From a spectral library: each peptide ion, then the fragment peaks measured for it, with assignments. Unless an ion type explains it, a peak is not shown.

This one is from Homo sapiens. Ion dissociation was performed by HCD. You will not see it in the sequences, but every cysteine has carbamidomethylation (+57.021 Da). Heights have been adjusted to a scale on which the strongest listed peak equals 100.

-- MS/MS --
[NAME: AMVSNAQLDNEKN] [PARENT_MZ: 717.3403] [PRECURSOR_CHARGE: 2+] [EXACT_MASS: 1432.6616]
Product m/z|norm. int.|assignment
104.054|5|immonium M
133.061|7|y_1
159.113|3|int(VS-CO)
175.090|59|a_2
187.108|10|int(VS)
202.083|7|int(SN)
203.085|100|b_2
203.121|4|int(MV-CO)
231.117|3|int(MV)
244.093|3|int(NE)
244.130|3|y_2-NH3
261.156|18|y_2
273.120|5|int(SNA)
283.141|3|int(VSN-H2O)
301.151|3|int(VSN)
302.154|16|b_3
314.147|3|int(NAQ)
359.118|3|int(DNE)
371.176|4|b_4-H2O
372.188|9|y_3-H2O
389.185|5|b_4
390.200|4|y_3
401.179|3|int(SNAQ)
472.205|4|int(LDNE)
486.202|5|b_5-NH3
487.215|6|y_4-NH3
503.230|2|b_5
504.243|11|y_4
557.239|6|b_6-NH3
574.265|9|b_6
616.298|3|y_11^2+
619.269|17|y_5
685.297|3|b_7-NH3
715.323|4|y_6-NH3
732.354|19|y_6
842.408|5|y_7-H2O
843.386|9|y_7-NH3
860.411|16|y_7
913.432|3|y_8-H2O
914.417|3|y_8-NH3
931.449|16|y_8
1045.495|15|y_9
1115.501|10|y_10-NH3
1132.526|46|y_10
1214.575|5|y_11-NH3
1231.597|16|y_11
Reliability: secure, 99%

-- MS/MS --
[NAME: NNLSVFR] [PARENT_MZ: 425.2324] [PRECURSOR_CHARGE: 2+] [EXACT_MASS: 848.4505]
Product m/z|norm. int.|assignment
120.081|5|immonium F
158.092|4|y_1-NH3
159.113|1|int(SV-CO)
175.119|22|y_1
187.108|1|int(SV)
201.098|4|a_2
212.066|20|b_2-NH3
229.093|29|b_2
305.160|13|y_2-NH3
322.187|25|y_2
325.150|9|b_3-NH3
342.178|9|b_3
404.228|1|y_3-NH3
412.182|2|b_4-NH3
421.255|33|y_3
491.264|2|y_4-NH3
508.288|100|y_4
603.364|1|y_5-H2O
604.343|1|y_5-NH3
621.372|52|y_5
718.389|8|y_6-NH3
735.415|8|y_6
Reliability: secure, 99%

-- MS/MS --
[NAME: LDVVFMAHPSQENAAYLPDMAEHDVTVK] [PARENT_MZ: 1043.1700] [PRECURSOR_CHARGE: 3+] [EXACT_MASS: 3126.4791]
Product m/z|norm. int.|assignment
110.072|2|immonium H
136.076|19|immonium Y
147.113|5|y_1
213.086|6|int(PD)
229.118|7|b_2
246.182|4|y_2
328.188|26|b_3
427.256|4|b_4
461.243|4|int(DVVF)
561.323|5|y_5
621.295|57|y_11^2+
698.392|6|y_6
734.846|8|b_13^2+
770.368|41|b_14^2+
805.881|9|b_15^2+
898.461|16|y_8
1029.505|7|y_9
1108.011|19|y_20^2+
1241.583|100|y_11
1354.662|15|b_12
1588.767|7|y_14
1610.771|14|b_15
Reliability: secure, 99%